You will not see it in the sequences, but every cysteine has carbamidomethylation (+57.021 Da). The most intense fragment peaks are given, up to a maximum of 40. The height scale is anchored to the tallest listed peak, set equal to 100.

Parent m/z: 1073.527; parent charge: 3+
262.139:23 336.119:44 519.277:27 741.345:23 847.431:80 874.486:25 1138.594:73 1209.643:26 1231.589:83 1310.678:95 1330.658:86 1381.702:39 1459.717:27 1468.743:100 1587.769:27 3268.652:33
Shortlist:
1. (+43.01)-YELELRPTGEVEQYSATATYELLKEDK [0.75]
Measured neutral mass: 3217.559 Da
Ions assigned:
- y2, 262.139
- b2, 336.119
- y4, 519.277
- b6, 847.431
- y7, 874.486
- y9, 1138.594
- y10, 1209.643
- b10, 1231.589
- y11, 1310.678
- b11, 1330.658
- y12, 1381.702
- b12, 1459.717
- y13, 1468.743
- b13, 1587.769

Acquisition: Digestion was done with trypsin. Measurements were performed with Q Exactive Plus as the instrument.